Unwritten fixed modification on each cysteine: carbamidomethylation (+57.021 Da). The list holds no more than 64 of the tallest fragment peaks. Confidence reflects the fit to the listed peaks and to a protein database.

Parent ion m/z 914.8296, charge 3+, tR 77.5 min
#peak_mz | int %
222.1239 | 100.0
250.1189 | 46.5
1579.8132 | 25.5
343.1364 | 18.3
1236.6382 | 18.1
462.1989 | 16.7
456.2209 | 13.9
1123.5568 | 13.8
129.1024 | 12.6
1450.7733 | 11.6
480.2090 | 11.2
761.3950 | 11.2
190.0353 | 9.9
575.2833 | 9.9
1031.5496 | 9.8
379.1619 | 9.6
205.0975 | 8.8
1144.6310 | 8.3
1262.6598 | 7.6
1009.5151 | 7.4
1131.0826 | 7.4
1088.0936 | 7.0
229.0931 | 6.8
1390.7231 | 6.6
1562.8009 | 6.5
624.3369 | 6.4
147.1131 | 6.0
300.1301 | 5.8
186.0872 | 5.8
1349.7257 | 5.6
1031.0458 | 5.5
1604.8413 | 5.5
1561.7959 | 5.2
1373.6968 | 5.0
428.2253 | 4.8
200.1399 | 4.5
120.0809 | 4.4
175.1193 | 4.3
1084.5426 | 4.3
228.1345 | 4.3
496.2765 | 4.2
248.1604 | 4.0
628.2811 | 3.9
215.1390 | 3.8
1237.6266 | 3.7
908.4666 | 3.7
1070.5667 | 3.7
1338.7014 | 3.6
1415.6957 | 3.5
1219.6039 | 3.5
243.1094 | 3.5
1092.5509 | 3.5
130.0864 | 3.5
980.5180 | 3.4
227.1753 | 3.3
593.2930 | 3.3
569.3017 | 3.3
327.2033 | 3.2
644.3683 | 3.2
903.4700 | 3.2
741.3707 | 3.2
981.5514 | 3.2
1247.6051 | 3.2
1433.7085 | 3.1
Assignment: (+43.01)-GQNLLLTNLQTIQGILERSETETK
Confidence: confident
PTMs: carbamylation on the N-terminus
Formula: C116H200N34O42
Mass error: +4.0 ppm
Cleavages seen: 12 of 23
From protein: Nucleoprotein TPR (TPR, P12270)
Position in protein: 811-834
Species: Homo sapiens
Neutral mass: 2741.467 Da
Order not fixed by the main ion series: G1-Q2, N8-Q10, T11-I12, G14-I15, L16-E22
Peak labels: 129.1024 -> y1-H2O, 130.0864 -> y1-NH3, 147.1131 -> y1, 229.0931 -> b2, 248.1604 -> y2, 343.1364 -> b3, 428.2253 -> a4, 456.2209 -> b4, 569.3017 -> b5, 980.5180 -> y17^2, 1031.0458 -> y18^2, 1031.5496 -> y18^2 M+1, 1092.5509 -> y9, 1262.6598 -> y11, 1373.6968 -> y12-NH3, 1390.7231 -> y12, 1604.8413 -> y14

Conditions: The material is from Homo sapiens. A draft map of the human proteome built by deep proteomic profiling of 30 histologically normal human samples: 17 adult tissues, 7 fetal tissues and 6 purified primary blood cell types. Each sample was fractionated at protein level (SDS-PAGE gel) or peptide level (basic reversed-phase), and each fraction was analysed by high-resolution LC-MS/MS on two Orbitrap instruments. Protein digestion was performed with trypsin. Fragmentation was done with HCD.